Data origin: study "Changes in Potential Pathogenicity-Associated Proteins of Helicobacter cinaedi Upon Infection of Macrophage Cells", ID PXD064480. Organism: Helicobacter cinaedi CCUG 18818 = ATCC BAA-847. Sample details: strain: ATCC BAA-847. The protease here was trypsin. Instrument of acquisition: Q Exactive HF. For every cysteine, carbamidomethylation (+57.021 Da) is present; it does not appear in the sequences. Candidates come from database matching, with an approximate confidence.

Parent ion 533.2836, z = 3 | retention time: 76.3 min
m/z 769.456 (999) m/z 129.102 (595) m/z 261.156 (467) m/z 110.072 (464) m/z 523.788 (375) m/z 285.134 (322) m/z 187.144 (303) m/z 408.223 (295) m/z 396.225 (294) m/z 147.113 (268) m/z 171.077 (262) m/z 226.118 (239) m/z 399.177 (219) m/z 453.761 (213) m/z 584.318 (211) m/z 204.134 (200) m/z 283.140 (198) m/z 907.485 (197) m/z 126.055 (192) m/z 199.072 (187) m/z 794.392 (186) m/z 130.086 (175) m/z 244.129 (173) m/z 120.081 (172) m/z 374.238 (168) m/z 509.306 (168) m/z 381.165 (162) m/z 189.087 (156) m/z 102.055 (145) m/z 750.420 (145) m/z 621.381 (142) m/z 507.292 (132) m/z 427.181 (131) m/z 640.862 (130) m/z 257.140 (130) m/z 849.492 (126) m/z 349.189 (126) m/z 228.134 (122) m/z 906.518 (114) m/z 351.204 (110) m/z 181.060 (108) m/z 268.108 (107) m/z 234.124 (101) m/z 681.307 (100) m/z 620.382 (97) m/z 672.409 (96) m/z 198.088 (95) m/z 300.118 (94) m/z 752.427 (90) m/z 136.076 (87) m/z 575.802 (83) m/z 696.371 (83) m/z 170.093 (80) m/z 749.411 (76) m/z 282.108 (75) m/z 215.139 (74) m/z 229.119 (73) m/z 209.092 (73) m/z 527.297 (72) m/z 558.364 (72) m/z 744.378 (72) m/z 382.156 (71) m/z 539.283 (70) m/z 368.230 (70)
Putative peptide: ESTLNFHPNALINK - almost certain, 99%
PTMs: none | Theoretical neutral mass: 1596.8260 Da | Explained intensity: 53% | Backbone bonds with an ion: 10 of 13 | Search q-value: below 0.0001 | Order taken from the database: E1-T3, A10-L11
Fragment ions: 147.113: y1 +K, 261.156: y2 +N, 374.238: y3 +I, 558.364: y5 +AL, 672.409: y6 +N, 769.456: y7 +P, 906.518: y8 +H, 453.761: y8(2+), 527.297: y9(2+) +F, 584.318: y10(2+) +N, 640.862: y11(2+) +L, 129.102: y1-18, 130.086: y1-17, 244.129: y2-17, 752.427: y7-17, 575.802: y10-17(2+), 199.072: b2-18, 300.118: b3-18, 102.055: a1, 189.087: a2, 283.140: PNA internal, 396.225: PNAL internal, 399.177: NFH internal, 509.306: PNALI internal, 110.072: H immonium, 120.081: F immonium
Probable second peptide in the scan: QSVELVGFGK, 2+, precursor 532.29. Ions: 204.134: y2, 351.204: y3, 408.223: y4, 507.292: y5, 620.382: y6